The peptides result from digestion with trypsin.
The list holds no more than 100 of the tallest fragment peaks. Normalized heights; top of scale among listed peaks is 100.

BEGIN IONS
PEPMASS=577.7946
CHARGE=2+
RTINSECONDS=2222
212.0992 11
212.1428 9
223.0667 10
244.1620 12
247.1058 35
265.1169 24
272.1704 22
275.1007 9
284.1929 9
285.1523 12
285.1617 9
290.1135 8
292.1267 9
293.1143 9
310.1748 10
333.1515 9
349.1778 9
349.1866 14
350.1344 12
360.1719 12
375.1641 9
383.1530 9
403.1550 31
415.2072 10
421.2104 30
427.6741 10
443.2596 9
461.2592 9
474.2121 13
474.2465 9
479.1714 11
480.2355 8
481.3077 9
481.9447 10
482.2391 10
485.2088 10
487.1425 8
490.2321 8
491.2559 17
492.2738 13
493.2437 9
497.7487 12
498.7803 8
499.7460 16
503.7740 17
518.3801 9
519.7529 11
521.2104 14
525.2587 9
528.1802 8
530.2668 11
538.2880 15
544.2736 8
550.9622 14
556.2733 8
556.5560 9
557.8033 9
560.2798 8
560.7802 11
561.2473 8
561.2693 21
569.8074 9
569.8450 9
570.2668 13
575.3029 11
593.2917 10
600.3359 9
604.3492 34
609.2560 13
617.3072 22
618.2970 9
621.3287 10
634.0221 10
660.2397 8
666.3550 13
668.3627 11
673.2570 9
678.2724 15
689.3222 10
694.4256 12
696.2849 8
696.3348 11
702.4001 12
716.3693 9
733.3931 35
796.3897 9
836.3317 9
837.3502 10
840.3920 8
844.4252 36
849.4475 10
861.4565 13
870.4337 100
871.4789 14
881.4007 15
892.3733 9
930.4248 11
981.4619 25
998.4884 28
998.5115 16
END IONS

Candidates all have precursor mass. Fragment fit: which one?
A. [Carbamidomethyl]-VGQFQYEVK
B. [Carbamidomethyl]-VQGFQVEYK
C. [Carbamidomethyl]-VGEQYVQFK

Selected: B, [Carbamidomethyl]-VQGFQVEYK.

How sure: 90%
Identified fragments:
310.1748 → y(2)
538.2880 → y(4)
666.3550 → y(5)
870.4337 → y(7)
998.4884 → y(8)
499.7460 → y(8)^2
285.1523 → b(2)
617.3072 → b(5)
716.3693 → b(6)
421.2104 → y(3)-18
796.3897 → y(6)-17
981.4619 → y(8)-17
333.1515 → int(QGF)